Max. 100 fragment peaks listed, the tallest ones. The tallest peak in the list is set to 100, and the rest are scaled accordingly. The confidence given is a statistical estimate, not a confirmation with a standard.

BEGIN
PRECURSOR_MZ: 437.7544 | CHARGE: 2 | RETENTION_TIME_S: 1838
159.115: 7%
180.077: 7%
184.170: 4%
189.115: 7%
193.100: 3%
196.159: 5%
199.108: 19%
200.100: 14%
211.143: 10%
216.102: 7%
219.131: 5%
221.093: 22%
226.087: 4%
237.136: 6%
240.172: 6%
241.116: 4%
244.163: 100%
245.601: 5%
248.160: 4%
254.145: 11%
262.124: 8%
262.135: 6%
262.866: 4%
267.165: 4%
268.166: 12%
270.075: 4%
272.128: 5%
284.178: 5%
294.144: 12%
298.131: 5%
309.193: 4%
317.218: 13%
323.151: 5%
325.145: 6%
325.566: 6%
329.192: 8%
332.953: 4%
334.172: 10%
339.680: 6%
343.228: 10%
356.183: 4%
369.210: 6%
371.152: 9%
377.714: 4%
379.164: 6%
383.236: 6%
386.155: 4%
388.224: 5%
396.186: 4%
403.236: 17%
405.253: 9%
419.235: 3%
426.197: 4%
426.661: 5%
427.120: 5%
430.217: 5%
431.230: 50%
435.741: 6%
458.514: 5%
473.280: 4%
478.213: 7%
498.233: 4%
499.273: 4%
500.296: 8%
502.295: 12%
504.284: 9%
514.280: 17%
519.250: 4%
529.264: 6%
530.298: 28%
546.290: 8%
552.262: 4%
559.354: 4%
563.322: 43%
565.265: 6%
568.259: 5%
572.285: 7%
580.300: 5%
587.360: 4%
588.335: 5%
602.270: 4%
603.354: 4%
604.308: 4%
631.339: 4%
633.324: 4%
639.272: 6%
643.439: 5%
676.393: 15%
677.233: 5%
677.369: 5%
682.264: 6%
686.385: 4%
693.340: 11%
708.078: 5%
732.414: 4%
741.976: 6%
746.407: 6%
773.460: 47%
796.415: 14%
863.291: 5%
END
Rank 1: TPIGYVPK
Probability correct: 98%
Precursor error: -2.0 ppm
Intensity explained: 29%
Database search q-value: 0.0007
Protein match: Phosphoenolpyruvate carboxykinase, cytosolic [GTP] (Pck1, P07379)
Observed mass: 873.494 Da
Cleavage: one end was not made by the enzyme
Marked peaks:
  199.11 b2
  244.16 y2
  334.17 internal IGY
  343.23 y3
  369.21 b4
  546.29 y5-17
  563.32 y5
  631.34 b6
  676.39 y6
  773.46 y7

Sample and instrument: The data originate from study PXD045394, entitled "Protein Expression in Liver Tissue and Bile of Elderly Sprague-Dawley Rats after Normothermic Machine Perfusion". The sample was sourced from Rattus norvegicus. The sample: strain: Sprague-Dawley; material: liver tissue. Digestion enzyme: trypsin. The instrument in this experiment was impact II.